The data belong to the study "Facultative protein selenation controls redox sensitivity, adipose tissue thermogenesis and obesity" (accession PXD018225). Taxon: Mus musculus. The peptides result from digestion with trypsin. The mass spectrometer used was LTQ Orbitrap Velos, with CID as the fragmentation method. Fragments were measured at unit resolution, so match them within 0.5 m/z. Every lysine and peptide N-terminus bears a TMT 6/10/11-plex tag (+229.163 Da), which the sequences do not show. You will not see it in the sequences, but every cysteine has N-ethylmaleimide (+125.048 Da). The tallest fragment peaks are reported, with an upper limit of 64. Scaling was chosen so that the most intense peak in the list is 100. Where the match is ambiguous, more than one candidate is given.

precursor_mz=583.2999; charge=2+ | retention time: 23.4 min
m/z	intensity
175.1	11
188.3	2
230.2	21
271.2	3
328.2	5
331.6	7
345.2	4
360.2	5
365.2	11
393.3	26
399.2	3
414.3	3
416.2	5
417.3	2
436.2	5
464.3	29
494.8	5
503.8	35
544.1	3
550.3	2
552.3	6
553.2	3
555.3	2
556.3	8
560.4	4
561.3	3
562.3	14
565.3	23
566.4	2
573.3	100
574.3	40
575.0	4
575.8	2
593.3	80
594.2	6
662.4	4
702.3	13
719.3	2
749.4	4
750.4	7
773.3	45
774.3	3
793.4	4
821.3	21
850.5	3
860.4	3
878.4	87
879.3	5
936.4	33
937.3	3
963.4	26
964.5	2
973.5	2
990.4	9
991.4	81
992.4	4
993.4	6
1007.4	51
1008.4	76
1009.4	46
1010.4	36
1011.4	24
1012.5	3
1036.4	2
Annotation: 175.1: y1 +R; 345.2: y3 +GL; 573.3: y4 +C; 702.3: y5 +E; 773.3: y6 +A; 393.3: b1 +Y; 464.3: b2 +A; 593.3: b3 +E; 821.3: b4 +C; 878.4: b5 +G; 991.4: b6 +L; 271.2: y2-NH3; 328.2: y3-NH3; 555.3: y4-H2O; 556.3: y4-NH3; 860.4: b5-H2O; 973.5: b6-H2O; 365.2: a1; 436.2: a2; 565.3: a3; 963.4: a6; 594.2: b3 M+1; 774.3: y6 M+1; 879.3: b5 M+1; 992.4: b6 M+1
Potential peptides:
  YAECGLR, confident
Calculated mass: 1164.5800 Da | Bond coverage: 6 of 6 | Source protein: Phospholipid hydroperoxide glutathione peroxidase GPX4 (Gpx4, O70325) | Precursor neutral mass: 1164.585 Da | Residues the ladder does not order: none